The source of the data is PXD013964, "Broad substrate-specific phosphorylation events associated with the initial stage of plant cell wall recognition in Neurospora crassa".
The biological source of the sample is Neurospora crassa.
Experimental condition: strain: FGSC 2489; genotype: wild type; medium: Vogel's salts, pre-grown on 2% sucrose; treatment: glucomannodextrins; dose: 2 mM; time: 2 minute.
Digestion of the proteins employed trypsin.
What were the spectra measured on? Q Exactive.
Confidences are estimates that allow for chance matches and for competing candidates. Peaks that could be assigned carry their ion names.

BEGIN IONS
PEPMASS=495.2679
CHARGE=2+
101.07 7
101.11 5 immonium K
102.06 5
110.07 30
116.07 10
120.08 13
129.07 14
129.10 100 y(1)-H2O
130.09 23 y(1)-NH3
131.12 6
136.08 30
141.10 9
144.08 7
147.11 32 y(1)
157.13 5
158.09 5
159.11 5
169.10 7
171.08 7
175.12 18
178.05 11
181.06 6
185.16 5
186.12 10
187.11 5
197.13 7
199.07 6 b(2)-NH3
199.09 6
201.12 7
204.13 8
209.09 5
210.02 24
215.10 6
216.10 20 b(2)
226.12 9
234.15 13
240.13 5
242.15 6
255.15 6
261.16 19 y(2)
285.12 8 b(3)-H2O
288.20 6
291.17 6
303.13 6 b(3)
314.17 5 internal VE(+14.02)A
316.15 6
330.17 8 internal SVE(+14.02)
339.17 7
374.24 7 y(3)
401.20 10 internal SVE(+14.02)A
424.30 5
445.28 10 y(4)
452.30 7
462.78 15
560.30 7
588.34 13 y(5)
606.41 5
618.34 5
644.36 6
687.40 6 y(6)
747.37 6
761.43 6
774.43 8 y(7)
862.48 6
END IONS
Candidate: TNSVE(+14.02)AINK [strong]
Modified residues: methylation on E5
Theoretical neutral mass: 988.5189 Da
Precursor error: +2.3 ppm
Backbone bonds with an ion: 7 of 8
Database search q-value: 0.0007
Source protein: Pyruvate kinase (ace-8, Q7RVA8)
Protein's organism: Neurospora crassa
Precursor neutral mass: 988.521 Da
Stretches of unproven order: T1-N2